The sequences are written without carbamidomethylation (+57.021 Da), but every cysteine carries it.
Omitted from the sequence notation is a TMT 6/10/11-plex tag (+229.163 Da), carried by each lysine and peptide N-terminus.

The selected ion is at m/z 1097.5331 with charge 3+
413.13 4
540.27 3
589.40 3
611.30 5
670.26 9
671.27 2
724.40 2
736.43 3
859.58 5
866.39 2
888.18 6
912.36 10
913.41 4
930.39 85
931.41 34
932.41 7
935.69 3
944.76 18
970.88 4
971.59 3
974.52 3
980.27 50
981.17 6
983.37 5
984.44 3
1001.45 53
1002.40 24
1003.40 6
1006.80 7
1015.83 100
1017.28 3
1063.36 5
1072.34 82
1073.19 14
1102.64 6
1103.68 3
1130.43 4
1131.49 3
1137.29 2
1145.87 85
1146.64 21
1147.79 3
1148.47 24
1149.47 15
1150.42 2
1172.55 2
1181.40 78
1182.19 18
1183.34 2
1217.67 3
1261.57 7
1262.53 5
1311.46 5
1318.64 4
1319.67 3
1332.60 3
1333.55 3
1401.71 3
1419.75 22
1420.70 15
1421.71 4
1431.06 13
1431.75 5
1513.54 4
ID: IFVGNVDGADTTPEELAALFAPYGTVM[+15.9949]SC
Confidence in the match: very high
Modified residues: oxidation on M27
Theoretical neutral mass: 3289.5726 Da
Precursor mass error: +1.5 ppm
Intensity explained: 84%
Bond coverage: 15 of 28
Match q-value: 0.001
Source protein: RNA-binding protein 14 (RBM14, Q96PK6)
Organism: Homo sapiens
Order not shown by the fragments: I1-V3, G4-V6, G8-A9, P13-L16, P22-Y23, G24-V26, M27-C29
Ion assignments: 413.13 (y3), 670.26 (y6), 930.39 (y8), 1001.45 (y9), 1148.47 (y10), 1261.57 (y11), 1332.60 (y12), 589.40 (b3), 859.58 (b6), 974.52 (b7), 1102.64 (b9), 1217.67 (b10), 1318.64 (b11), 1419.75 (b12), 944.76 (b16^2), 980.27 (b17^2), 1015.83 (b18^2), 1072.34 (b19^2), 1145.87 (b20^2), 1181.40 (b21^2), 912.36 (y8-H2O), 983.37 (y9-H2O), 1130.43 (y10-H2O), 1401.71 (b12-H2O), 1431.06 (b26-H2O^2), 671.27 (y6 M+1), 913.41 (y8-H2O M+1), 931.41 (y8 M+1), 984.44 (y9-H2O M+1), 1002.40 (y9 M+1), 1103.68 (b9 M+1), 1131.49 (y10-H2O M+1), 1149.47 (y10 M+1), 1262.53 (y11 M+1), 1319.67 (b11 M+1), 1333.55 (y12 M+1), 1420.70 (b12 M+1)

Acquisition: Species sampled: Homo sapiens. Enzyme used for proteolysis: trypsin. Spectra from Orbitrap Fusion Lumos, fragmentation method CID. Fragment tolerance: 0.5 m/z.